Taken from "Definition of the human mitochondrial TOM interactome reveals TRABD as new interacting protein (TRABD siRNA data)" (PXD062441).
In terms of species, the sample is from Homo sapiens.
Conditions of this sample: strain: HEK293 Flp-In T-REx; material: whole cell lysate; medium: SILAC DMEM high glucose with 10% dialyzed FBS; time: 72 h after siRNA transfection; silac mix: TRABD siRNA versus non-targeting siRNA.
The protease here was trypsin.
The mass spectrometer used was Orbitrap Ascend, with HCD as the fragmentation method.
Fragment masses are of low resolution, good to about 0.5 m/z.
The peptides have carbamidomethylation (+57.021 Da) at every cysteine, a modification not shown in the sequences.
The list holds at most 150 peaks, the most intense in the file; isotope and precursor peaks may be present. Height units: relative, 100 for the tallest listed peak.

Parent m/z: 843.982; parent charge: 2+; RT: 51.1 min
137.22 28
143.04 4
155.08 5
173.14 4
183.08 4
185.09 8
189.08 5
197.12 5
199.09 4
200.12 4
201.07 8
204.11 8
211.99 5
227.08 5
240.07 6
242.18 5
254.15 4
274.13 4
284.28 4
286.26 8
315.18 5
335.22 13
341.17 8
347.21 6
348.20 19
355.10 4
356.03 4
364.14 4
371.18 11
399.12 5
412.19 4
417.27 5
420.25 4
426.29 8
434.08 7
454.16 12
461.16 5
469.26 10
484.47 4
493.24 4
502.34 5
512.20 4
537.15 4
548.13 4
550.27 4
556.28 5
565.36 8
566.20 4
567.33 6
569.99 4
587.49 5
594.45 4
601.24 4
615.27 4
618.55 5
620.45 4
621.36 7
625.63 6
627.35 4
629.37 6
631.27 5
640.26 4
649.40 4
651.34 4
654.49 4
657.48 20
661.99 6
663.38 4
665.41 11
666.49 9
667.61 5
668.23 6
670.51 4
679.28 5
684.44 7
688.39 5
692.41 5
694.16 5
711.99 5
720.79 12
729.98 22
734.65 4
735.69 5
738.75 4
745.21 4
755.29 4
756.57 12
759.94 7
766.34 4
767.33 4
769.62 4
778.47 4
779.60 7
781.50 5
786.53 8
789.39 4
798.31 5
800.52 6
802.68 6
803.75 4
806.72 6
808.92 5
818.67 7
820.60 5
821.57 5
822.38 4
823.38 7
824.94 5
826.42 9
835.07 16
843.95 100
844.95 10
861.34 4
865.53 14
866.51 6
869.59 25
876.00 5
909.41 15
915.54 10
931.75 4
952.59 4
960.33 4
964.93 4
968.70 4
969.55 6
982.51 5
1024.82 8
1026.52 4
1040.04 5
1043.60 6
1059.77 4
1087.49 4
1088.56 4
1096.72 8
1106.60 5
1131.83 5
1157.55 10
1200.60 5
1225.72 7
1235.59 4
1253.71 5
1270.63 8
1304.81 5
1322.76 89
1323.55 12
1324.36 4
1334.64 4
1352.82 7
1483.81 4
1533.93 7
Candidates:
  DLK(+8.01)PENILVTSGGTVK(+8.01) (confidence 99%)
Protein: Cyclin-dependent kinase 4 (CDK4, P11802); Precursor neutral mass: 1685.949 Da; Residues the ladder does not order: N6-I7, G13-T14
Peak labels:
* 137.22 = y(1)-H2O
* 155.08 = y(1)
* 201.07 = a(2)
* 254.15 = y(2)
* 347.21 = b(3)-H2O
* 348.20 = b(3)-NH3
* 412.19 = y(4)
* 426.29 = y(9)-H2O(2+)
* 469.26 = y(5)
* 556.28 = y(6)
* 657.48 = y(7)
* 688.39 = b(6)-NH3
* 729.98 = y(14)(2+)
* 756.57 = y(8)
* 786.53 = y(15)(2+)
* 800.52 = b(7)-H2O
* 835.07 = prec-H2O(2+)
* 869.59 = y(9)
* 1096.72 = y(11)
* 1131.83 = b(10)
* 1225.72 = y(12)
* 1322.76 = y(13)